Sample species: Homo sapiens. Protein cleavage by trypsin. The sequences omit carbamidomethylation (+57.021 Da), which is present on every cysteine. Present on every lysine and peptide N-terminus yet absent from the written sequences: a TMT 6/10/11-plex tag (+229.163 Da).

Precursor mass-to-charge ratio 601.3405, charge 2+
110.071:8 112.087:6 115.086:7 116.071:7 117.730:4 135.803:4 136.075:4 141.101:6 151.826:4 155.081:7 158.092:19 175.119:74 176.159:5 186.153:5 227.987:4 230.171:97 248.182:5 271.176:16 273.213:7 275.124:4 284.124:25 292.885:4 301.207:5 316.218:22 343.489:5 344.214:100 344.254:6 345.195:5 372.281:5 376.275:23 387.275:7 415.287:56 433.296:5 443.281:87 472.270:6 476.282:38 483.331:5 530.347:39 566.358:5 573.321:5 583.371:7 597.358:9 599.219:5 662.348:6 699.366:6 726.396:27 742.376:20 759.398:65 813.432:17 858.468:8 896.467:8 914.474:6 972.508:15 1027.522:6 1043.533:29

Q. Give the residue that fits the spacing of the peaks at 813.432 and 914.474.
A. The residue mass of threonine (T) is 101.048, which matches the gap of 101.042.

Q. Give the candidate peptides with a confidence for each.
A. NVPGESTLR - confident, 99%

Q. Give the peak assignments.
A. 112.09 (Imm-R-NH3), 155.08 (int(PG)), 158.09 (y1-NH3), 175.12 (y1), 230.17 (whole tag), 271.18 (y2-NH3), 284.12 (int(PGE)), 316.22 (a1), 344.21 (b1), 415.29 (a2), 443.28 (b2), 476.28 (y4), 597.36 (b4), 662.35 (y6), 726.40 (b5), 742.38 (y7-NH3), 759.40 (y7), 813.43 (b6), 858.47 (y8), 896.47 (b7-H2O), 914.47 (b7)

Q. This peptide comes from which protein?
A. Misshapen-like kinase 1 (MINK1, Q8N4C8), residues 344 to 352; the same sequence is also encoded elsewhere (other genes: 1).

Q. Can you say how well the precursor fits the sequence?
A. The deviation from the calculated m/z of 601.3405 is -0.1 ppm.

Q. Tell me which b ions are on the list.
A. b1, b2, b4, b5, b6 and b7.

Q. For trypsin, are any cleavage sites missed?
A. It has none.